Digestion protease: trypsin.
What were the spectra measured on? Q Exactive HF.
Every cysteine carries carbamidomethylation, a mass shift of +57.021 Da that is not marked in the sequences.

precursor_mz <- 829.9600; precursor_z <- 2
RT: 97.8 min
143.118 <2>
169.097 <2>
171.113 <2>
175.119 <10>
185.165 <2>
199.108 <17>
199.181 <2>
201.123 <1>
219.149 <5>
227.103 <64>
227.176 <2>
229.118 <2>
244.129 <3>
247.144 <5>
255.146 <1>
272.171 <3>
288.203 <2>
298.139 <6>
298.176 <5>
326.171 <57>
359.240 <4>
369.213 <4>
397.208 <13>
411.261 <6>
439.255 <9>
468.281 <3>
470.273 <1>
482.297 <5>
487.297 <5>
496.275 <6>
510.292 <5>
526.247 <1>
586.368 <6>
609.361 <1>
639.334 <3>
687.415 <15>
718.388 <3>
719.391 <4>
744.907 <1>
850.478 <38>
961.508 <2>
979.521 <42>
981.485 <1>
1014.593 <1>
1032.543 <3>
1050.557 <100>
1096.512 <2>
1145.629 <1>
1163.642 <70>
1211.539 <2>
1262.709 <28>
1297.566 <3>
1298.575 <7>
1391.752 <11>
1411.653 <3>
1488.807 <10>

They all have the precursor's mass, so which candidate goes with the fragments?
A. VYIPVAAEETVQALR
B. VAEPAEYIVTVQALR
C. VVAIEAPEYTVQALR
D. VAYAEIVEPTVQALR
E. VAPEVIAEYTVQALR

The answer is VAPEVIAEYTVQALR, option E. The counts of b and y ions that match are 6 for A, 11 for B, 8 for C, 9 for D and 18 for E.

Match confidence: 99%
Identified fragments:
- 175.12: y1
- 288.20: y2
- 359.24: y3
- 487.30: y4
- 586.37: y5
- 687.42: y6
- 850.48: y7
- 979.52: y8
- 1050.56: y9
- 1163.64: y10
- 1262.71: y11
- 1391.75: y12
- 1488.81: y13
- 744.91: y13++
- 171.11: b2
- 397.21: b4
- 496.28: b5
- 609.36: b6
- 470.27: y4-NH3
- 961.51: y8-H2O
- 1032.54: y9-H2O
- 1145.63: y10-H2O
- 143.12: a2
- 369.21: a4
- 468.28: a5
- 169.10: AP internal
- 199.11: PE-CO internal
- 201.12: TV internal
- 227.10: PE internal
- 229.12: EV internal
- 298.14: APE internal
- 326.17: PEV internal
- 439.26: PEVI internal
- 510.29: PEVIA internal
- 639.33: PEVIAE internal